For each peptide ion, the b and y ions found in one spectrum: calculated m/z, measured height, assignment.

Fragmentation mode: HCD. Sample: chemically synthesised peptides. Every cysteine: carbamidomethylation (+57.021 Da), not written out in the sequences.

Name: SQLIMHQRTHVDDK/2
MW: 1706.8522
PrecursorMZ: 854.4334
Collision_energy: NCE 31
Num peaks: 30
147.11 60 y(1)
216.10 739 b(2)
262.14 310 y(2)
329.18 799 b(3)
377.17 290 y(3)
442.27 190 b(4)
476.24 240 y(4)
568.28 70 y(9)++
613.29 60 y(5)
616.82 310 b(10)++
633.80 160 y(10)++
666.35 250 b(11)++
690.35 190 y(11)++
710.37 130 b(6)
714.34 70 y(6)
723.87 729 b(12)++
746.89 270 y(12)++
781.38 999 b(13)++
838.42 90 b(7)
870.44 140 y(7)
994.53 90 b(8)
998.50 240 y(8)
1095.57 100 b(9)
1135.56 430 y(9)
1232.63 180 b(10)
1266.60 450 y(10)
1331.70 180 b(11)
1379.68 170 y(11)
1446.73 210 b(12)
1492.77 80 y(12)

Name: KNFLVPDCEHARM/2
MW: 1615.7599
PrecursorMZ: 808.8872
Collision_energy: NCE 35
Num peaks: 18
243.15 150 b(2)
306.16 20 y(2)
377.20 40 y(3)
390.21 110 b(3)
503.30 120 b(4)
508.21 40 y(8)++
514.26 150 y(4)
602.37 120 b(5)
620.79 20 b(10)++
643.30 20 y(5)
803.33 330 y(6)
918.36 40 y(7)
1015.41 999 y(8)
1114.48 170 y(9)
1227.56 60 y(10)
1240.58 40 b(10)
1374.63 50 y(11)
1488.67 20 y(12)

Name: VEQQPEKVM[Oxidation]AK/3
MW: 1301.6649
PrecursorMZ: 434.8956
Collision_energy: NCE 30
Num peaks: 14
147.11 60 y(1)
218.15 90 y(2)
229.12 230 b(2)
365.19 120 y(3)
409.73 410 y(7)++
464.25 130 y(4)
473.75 20 y(8)++
485.24 10 b(4)
537.78 100 y(9)++
592.35 130 y(5)
602.31 529 y(10)++
721.39 60 y(6)
818.44 999 y(7)
946.50 50 y(8)

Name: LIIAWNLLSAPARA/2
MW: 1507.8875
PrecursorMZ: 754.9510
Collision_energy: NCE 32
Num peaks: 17
227.18 999 b(2)
246.16 40 y(2)
340.26 450 b(3)
343.20 30 y(7)++
411.30 220 b(4)
414.25 460 y(4)
485.28 340 y(5)
572.32 769 y(6)
597.38 50 b(5)
685.40 789 y(7)
711.42 120 b(6)
798.48 420 y(8)
824.50 80 b(7)
912.53 799 y(9)
1098.61 809 y(10)
1169.64 719 y(11)
1282.73 450 y(12)

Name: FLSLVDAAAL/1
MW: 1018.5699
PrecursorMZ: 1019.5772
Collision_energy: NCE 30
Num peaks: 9
203.14 80 y(2)
261.16 609 b(2)
348.19 999 b(3)
461.28 300 b(4)
560.34 120 b(5)
675.37 180 b(6)
746.41 240 b(7)
817.45 180 b(8)
888.48 180 b(9)